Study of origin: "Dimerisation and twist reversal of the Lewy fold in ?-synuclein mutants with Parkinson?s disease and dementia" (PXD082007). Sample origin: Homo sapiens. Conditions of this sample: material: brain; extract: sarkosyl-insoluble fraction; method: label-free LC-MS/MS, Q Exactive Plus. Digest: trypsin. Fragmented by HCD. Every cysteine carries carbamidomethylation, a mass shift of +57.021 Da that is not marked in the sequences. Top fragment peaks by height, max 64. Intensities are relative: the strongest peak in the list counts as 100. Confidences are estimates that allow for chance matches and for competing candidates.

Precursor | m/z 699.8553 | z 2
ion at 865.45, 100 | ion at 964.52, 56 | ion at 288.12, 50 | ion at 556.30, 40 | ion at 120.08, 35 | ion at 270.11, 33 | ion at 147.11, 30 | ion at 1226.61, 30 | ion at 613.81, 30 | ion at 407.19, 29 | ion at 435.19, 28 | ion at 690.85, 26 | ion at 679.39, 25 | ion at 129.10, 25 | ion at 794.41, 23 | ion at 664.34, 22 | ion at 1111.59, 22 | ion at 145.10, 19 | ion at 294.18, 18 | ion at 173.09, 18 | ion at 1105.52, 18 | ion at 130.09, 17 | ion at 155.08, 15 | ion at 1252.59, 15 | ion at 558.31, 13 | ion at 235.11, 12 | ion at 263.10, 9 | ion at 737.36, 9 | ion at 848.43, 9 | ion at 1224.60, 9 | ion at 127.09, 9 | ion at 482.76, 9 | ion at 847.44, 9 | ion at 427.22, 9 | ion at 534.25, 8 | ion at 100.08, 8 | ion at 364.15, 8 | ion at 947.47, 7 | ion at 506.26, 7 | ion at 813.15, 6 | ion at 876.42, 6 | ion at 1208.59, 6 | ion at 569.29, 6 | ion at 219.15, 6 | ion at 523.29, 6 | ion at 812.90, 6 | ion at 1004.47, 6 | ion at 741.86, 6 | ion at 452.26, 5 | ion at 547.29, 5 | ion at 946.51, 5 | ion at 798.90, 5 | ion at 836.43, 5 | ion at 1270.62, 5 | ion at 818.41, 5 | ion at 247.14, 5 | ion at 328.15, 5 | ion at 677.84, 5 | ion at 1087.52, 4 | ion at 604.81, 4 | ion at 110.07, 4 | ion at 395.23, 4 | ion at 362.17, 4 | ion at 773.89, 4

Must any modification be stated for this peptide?
No, there is none to report.

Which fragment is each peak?
y1+ (147.11) | y2+ (294.18) | y3+ (395.23) | y5+ (523.29) | y6+ (679.39) | y7+ (794.41) | y8+ (865.45) | y9+ (964.52) | y9++ (482.76) | y10+ (1111.59) | y10++ (556.30) | y11+ (1226.61) | y11++ (613.81) | y12++ (664.34) | b2+ (173.09) | b3+ (288.12) | b4+ (435.19) | b5+ (534.25) | b8+ (876.42) | b10+ (1004.47) | b11+ (1105.52) | b12+ (1252.59) | y1-H2O+ (129.10) | y1-NH3+ (130.09) | y5-NH3+ (506.26) | y8-H2O+ (847.44) | y8-NH3+ (848.43) | y9-H2O+ (946.51) | y10-H2O++ (547.29) | y11-H2O++ (604.81) | b2-H2O+ (155.08) | b3-H2O+ (270.11) | b11-H2O+ (1087.52) | a2+ (145.10) | a4+ (407.19) | a12+ (1224.60) | precursor-H2O++ (690.85) | int FV-CO (219.15) | int DF-CO (235.11) | int FV (247.14) | int DF (263.10) | int DFV (362.17) | int TDF (364.15) | immonium F (120.08)

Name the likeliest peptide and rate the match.
  ATDFVADRAGTFK | 99%

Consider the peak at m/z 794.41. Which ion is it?
What appears at m/z 794.41 is y7+, namely the last 7 residues (DRAGTFK), charge 1+.

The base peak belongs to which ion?
That peak, m/z 865.45, is y8+: the last 8 residues (ADRAGTFK), charge 1+.

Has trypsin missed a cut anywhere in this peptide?
The count is 1, after R8.